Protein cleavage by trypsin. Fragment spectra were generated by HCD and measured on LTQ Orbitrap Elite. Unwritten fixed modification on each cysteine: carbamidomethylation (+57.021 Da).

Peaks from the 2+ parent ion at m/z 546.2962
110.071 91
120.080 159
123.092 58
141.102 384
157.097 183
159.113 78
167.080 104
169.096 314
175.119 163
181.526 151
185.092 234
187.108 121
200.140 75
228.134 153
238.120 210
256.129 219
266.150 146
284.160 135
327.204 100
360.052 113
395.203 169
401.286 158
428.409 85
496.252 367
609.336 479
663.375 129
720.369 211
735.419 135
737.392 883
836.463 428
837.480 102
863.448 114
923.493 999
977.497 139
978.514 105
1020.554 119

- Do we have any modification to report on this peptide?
  No modifications to list.

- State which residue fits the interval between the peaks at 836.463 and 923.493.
  Difference 87.030, in line with serine (S) (residue mass 87.032).

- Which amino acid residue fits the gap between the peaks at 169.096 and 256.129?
  Delta = 87.033; match: serine (S) (residue mass 87.032).

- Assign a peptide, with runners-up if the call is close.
  APSVQLTGYR
Reliability: 0.99

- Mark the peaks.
  y1: 175.119
y3: 395.203
y4: 496.252
y5: 609.336
y6: 737.392
y7: 836.463
y8: 923.493
y9: 1020.554
b2: 169.096
b3: 256.129
y6-NH3: 720.369
b3-H2O: 238.120
a2: 141.102
a3: 228.134
int(PS-CO): 157.097
int(SV-CO): 159.113
int(PS-H2O): 167.080
int(PS): 185.092
int(SV): 187.108
int(PSV-H2O): 266.150
int(PSV): 284.160